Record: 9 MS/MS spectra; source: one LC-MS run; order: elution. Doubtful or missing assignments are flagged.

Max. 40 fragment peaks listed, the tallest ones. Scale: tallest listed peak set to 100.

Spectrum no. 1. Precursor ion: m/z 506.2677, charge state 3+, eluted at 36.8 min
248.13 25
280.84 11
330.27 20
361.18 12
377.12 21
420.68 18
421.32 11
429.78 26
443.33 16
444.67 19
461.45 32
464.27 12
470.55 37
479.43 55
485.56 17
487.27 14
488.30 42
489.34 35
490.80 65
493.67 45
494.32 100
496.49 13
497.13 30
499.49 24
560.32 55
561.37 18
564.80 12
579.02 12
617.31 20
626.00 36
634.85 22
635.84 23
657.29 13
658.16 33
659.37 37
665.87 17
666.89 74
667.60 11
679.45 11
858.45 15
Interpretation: ALSK[+57.0215]ANSEVAQWR, probability 25%; or ALSKANSE[+57.0215]VAQWR, probability 10%; or something else, probability 65%
The site of the modification is ambiguous.
Ions assigned, assuming the first: 280.84 is y4++; 330.27 is y5++; 361.18 is y2; 479.43 is b9++; 560.32 is y4; 561.37 is y4 isotope; 579.02 is b11++; 659.37 is y5; 666.89 is y11++; 858.45 is b8

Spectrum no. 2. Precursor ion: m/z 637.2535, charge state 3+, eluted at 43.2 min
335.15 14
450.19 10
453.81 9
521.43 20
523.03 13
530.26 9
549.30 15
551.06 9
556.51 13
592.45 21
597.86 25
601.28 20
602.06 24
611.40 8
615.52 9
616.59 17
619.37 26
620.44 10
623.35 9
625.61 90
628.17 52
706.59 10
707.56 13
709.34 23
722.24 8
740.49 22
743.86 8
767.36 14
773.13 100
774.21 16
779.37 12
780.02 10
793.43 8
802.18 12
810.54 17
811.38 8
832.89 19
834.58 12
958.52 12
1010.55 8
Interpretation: C[+57.0215]FDK[+57.0215]FC[+57.0215]ANTC[+57.0215]VDC[+57.0215]R, probability 20%; or [+57.0215]-C[+57.0215]FDKFC[+57.0215]ANTC[+57.0215]VDC[+57.0215]R, probability 15%; or something else, probability 65%
The site of the modification is ambiguous.
Ions assigned, assuming the first: 335.15 is y2; 450.19 is y3; 549.30 is y4; 551.06 is b8++; 592.45 is b9-H2O++; 601.28 is b9++; 709.34 is y5; 779.37 is b12-H2O++; 802.18 is y12++; 810.54 is y6; 811.38 is y6 isotope

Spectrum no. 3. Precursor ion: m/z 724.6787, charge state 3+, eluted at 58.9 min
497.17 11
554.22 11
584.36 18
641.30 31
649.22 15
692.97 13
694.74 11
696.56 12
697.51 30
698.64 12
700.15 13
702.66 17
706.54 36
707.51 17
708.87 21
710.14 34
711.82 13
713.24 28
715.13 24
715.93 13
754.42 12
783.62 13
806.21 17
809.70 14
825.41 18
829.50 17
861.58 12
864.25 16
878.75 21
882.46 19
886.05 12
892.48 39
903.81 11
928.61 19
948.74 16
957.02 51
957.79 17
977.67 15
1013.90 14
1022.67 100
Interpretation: KMEGDLNEMEIQLSH[+57.0215]ANR, probability 45%; or KMEGDLNEM[+57.0215]EIQLSHANR, probability 10%; or KMEGDLNEME[+57.0215]IQLSHANR, probability 5%; or KMEGDLNE[+57.0215]MEIQLSHANR, probability 5%; or something else, probability 35%
The site of the modification is ambiguous.
Ions assigned, assuming the first: 554.22 is y4; 641.30 is y5; 692.97 is y11++; 710.14 is b12++; 754.42 is y6; 882.46 is y7; 892.48 is y15++; 957.02 is y16++; 1022.67 is y17++

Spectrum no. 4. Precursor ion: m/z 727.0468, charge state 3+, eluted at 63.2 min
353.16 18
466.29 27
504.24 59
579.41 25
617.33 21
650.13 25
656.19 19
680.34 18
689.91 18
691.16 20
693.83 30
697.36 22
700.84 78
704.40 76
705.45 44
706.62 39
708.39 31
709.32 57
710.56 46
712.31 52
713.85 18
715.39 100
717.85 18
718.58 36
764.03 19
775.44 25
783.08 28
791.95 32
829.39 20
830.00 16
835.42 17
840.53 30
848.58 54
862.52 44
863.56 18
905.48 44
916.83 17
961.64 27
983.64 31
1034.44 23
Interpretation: EQILLQK[+57.0215]DYESASLTEVR, probability 20%; or EQILLQKDYE[+57.0215]SASLTEVR, probability 10%; or EQILLQKD[+57.0215]YESASLTEVR, probability 10%; or something else, probability 60%
The site of the modification is ambiguous.
Ions assigned, assuming the first: 353.16 is b3-H2O or y6++; 466.29 is b4-H2O; 504.24 is y4; 579.41 is b5-H2O; 617.33 is y5; 697.36 is a6; 704.40 is y6; 705.45 is y6 isotope; 775.44 is y7; 783.08 is y13-H2O++; 791.95 is y13++; 829.39 is b14-H2O++; 848.58 is y14++; 862.52 is y8; 863.56 is y8 isotope; 961.64 is y16++

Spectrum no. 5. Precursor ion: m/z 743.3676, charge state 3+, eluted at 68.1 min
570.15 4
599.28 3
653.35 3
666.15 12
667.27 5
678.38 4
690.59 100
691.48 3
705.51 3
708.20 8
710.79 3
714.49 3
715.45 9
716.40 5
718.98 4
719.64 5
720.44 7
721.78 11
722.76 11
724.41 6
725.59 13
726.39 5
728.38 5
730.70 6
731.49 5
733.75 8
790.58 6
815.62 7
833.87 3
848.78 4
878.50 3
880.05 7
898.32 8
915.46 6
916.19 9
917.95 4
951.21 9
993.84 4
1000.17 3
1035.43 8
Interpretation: ASPAAAEEAVPEWASC[+57.0215]LKSPR via the M+1 peak, probability 75%; or something else, probability 25%
Ions assigned: 666.15 is y11++; 690.59 is y19+++ or b14++; 715.45 is y12++; 725.59 is b15-H2O++; 815.62 is y14++; 880.05 is y15++; 915.46 is y16++; 951.21 is y17++; 1035.43 is y19++

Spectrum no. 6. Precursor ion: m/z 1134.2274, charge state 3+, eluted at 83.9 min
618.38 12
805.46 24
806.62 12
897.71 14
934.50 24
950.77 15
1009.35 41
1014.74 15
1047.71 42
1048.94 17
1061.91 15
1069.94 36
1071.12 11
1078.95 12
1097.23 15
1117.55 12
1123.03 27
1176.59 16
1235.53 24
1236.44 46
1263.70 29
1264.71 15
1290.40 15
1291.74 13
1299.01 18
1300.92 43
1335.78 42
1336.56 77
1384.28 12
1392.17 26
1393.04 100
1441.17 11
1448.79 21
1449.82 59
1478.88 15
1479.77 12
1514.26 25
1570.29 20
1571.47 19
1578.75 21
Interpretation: FEDILSPAEYDALESPSEAFR[+0.9840]KVTSEDILK, probability 35%; or something else, probability 65%
Ions assigned: 618.38 is b5; 805.46 is y7; 806.62 is y7 isotope; 1299.01 is b23++; 1336.56 is y11; 1392.17 is y25++; 1393.04 is b25++

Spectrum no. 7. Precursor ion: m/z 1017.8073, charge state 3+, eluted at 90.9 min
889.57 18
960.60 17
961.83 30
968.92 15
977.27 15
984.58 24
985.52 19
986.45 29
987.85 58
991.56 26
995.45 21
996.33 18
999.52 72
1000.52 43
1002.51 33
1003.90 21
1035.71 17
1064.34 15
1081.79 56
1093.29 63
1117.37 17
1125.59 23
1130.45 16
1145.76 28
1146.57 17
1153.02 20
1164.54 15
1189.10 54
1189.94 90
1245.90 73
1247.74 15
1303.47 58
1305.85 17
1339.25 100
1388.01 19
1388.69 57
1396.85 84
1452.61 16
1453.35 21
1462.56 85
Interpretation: KMDADLSQLQTEVEEAVQEC[+57.0215]RNAEEK via the M+1 peak, probability 85%; or something else, probability 15%
Ions assigned: 984.58 is b9-H2O; 1002.51 is b9; 1081.79 is y18++; 1130.45 is b10; 1145.76 is y19++; 1153.02 is b20++; 1189.10 is y20++; 1245.90 is y21++; 1303.47 is y22++; 1452.61 is b25++ or y25-H2O++; 1462.56 is y12

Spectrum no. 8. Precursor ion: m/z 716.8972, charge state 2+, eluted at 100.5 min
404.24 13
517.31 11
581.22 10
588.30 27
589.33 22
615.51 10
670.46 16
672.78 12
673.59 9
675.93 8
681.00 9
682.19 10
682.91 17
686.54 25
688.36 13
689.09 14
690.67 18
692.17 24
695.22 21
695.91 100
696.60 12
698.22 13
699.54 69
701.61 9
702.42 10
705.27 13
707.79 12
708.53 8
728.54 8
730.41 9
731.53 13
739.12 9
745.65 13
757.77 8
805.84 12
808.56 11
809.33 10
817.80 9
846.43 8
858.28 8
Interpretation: VSADAMLR[+0.9840]ALLGSK, probability 40%; or something else, probability 60%
Ions assigned: 404.24 is y4; 517.31 is y5; 588.30 is y6 or y11++; 688.36 is b7; 707.79 is precursor-H2O++

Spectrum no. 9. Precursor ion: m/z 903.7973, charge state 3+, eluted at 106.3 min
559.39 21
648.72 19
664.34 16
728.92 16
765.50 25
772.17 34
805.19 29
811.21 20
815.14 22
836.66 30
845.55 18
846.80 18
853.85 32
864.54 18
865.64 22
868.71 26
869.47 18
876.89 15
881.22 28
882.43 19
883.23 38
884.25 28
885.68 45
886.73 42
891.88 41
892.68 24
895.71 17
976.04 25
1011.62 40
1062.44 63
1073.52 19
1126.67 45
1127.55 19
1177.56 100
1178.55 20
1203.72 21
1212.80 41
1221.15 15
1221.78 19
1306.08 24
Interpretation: VGEATETALTTLVEK[+57.0215]MNVFNTEVR, probability 25%; or VGEATETALTTLVE[+57.0215]KMNVFNTEVR, probability 10%; or VGEATETALTTLVEKM[+57.0215]NVFNTEVR, probability 10%; or something else, probability 55%
The site of the modification is ambiguous.
Ions assigned, assuming the first: 765.50 is y6; 864.54 is y7; 976.04 is y16++; 1011.62 is y17++; 1062.44 is y18++; 1126.67 is y19++; 1177.56 is y20++; 1203.72 is y21-H2O++; 1212.80 is y21++; 1306.08 is y23++

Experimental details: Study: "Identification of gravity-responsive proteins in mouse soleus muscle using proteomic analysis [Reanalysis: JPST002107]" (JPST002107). Biological source: Mus musculus. Proteomic study of mouse soleus muscle under altered gravity (spaceflight, hypergravity and hindlimb unloading) to find gravity-responsive proteins linked to muscle and bone loss. Muscles from male C57BL/6J mice were analysed against matched controls, and soluble and insoluble protein fractions appear to have been measured separately. For digestion, trypsin was used. Spectra were recorded on LTQ Orbitrap Elite using CID fragmentation. Fragment m/z values are accurate only to about 0.5.